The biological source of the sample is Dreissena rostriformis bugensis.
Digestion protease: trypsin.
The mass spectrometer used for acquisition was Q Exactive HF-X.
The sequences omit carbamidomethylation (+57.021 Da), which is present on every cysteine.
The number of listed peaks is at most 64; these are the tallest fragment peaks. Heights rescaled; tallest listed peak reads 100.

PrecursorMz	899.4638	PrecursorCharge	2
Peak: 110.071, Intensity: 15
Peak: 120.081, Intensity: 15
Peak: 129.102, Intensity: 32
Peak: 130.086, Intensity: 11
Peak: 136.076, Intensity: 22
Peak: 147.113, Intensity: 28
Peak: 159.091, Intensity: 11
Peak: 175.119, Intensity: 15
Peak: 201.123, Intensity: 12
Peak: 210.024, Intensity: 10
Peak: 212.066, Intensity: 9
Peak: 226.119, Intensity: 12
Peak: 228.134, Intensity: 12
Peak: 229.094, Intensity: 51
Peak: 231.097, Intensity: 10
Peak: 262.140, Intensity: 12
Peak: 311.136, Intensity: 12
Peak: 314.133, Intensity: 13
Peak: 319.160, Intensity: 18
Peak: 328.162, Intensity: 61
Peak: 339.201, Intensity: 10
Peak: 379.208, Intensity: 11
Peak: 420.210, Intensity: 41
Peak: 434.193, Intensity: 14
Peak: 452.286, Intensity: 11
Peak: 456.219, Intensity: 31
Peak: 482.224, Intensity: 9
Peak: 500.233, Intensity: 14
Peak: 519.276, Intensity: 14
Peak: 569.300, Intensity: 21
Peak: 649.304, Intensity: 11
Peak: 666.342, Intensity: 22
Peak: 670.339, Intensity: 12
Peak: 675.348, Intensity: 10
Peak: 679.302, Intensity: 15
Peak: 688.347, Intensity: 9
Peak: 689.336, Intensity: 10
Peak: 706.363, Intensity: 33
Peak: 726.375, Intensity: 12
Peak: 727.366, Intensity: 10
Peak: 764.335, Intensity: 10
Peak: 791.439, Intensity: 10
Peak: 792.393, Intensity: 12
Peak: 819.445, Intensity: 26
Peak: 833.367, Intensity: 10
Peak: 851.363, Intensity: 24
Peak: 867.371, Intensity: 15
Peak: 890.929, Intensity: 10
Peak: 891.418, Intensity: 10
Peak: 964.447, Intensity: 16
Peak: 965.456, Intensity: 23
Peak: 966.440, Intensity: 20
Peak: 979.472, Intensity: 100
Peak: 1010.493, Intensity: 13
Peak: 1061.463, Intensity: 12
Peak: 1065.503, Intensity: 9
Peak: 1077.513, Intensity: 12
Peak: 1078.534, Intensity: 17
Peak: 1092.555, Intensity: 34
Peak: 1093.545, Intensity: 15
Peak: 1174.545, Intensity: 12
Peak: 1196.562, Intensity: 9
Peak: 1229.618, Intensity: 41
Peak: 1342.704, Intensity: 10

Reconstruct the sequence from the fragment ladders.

Precursor at m/z 899.4638 and 2+, hence neutral mass 1796.913 Da.

y ions in order from the C-terminus, measured from water plus a proton (19.018):
y1 147.113: +128.095 = K
y2 262.140: +115.027 = D
y3 319.160: +57.020 = G
y4 420.210: +101.050 = T
y5 519.276: +99.066 = V
y6 666.342: +147.066 = F
y? 979.472: +313.130 = residues not identified by this step
y? 1092.555: +113.083 = L/I
y? 1229.618: +137.063 = H
y? 1342.704: +113.086 = L/I
Going from the last y ion to the whole peptide (MH+): 455.22 = residues not identified by this step

b ladder from the N-terminus, baseline proton = 1.007:
b2 229.094: +228.087 = a gap that may be M + P, or N + N (this step gives no order)
b3 328.162: +99.068 = V
b4 456.219: +128.057 = Q
b5 569.300: +113.081 = L/I
b6 706.363: +137.063 = H
b7 819.445: +113.082 = L/I

Reading, N- to C-terminus: [228.087]VQLHL[313.130]FVTGDK (unresolved stretches are given as masses). Each L may be isoleucine.

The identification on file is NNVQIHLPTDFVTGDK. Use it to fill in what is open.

- NN: calculated 228.086, observed 228.087
- PTD: calculated 313.127, observed 313.130
The whole peptide comes to 1796.906 Da, against 1796.913 measured.

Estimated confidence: confident, 99%
Labelled peaks: 110.071 -> Imm-H, 120.081 -> Imm-F, 129.102 -> y1-H2O, 130.086 -> y1-NH3, 147.113 -> y1, 201.123 -> int VT, 212.066 -> b2-NH3, 228.134 -> int VQ, 229.094 -> b2, 262.140 -> y2, 311.136 -> b3-NH3, 314.133 -> int PTD, 319.160 -> y3, 328.162 -> b3, 379.208 -> int QIH, 420.210 -> y4, 456.219 -> b4, 519.276 -> y5, 569.300 -> b5, 666.342 -> y6, 688.347 -> b6-H2O, 689.336 -> b6-NH3, 706.363 -> b6, 727.366 -> y13-NH3(2+), 819.445 -> b7, 979.472 -> y9, 1092.555 -> y10, 1229.618 -> y11, 1342.704 -> y12